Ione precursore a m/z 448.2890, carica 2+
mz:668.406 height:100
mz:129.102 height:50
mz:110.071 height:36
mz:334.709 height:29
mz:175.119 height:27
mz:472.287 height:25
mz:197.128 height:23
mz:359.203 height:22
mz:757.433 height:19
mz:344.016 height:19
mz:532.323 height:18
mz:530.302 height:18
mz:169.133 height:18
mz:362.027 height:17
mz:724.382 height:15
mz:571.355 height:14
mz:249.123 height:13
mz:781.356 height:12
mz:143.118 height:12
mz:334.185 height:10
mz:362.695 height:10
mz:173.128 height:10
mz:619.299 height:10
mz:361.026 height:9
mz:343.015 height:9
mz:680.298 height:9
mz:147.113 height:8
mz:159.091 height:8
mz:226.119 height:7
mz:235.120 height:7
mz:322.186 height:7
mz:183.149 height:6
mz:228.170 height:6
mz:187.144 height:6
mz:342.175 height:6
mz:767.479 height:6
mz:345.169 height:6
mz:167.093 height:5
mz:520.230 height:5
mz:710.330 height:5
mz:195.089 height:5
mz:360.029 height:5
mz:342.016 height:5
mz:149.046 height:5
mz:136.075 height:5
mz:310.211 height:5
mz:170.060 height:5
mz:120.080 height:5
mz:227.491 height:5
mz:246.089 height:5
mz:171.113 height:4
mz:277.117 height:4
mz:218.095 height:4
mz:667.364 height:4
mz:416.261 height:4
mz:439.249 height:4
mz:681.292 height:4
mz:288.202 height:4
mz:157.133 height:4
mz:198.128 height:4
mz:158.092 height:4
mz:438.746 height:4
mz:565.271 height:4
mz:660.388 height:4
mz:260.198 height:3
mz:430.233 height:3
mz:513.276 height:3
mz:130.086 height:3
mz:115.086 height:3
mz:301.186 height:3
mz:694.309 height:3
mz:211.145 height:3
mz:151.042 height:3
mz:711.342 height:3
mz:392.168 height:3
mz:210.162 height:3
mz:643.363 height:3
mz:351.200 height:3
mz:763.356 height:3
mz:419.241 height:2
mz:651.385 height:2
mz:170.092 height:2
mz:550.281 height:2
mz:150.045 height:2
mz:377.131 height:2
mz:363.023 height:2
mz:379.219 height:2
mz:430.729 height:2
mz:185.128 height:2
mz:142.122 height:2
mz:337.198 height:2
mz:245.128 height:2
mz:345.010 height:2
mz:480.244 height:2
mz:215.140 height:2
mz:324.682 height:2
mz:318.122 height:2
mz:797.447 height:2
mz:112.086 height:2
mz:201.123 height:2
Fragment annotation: 668.406 y6; 334.709 y6++; 175.119 y1; 472.287 y4; 359.203 y3; 571.355 y5; 228.170 b2; 342.175 y3-NH3; 767.479 y7; 310.211 int(PVI); 158.092 y1-NH3; 211.145 b2-NH3; 210.162 b2-H2O; 651.385 y6-NH3; 112.086 immonium R-NH3
Leading candidate: KVPVIPSR
Match confidence: confident
Monoisotopic mass: 894.5651 Da | Precursor error: -1.8 ppm | Matched intensity: 30% | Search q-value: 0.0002 | Protein: Prolargin (PRELP, Q9GKN8) | Location: 95-102 | Organism: Bos taurus | Measured neutral mass: 894.563 Da

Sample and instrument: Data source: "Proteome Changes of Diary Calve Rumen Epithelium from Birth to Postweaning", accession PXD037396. The sample derives from Bos taurus. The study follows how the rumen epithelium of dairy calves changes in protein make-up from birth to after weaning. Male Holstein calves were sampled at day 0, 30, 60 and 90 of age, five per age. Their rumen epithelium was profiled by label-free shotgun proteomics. Experimental condition: strain: Holstein; material: rumen epithelium. The digesting enzyme was trypsin. MS2 spectra: HCD, acquired on Q Exactive HF.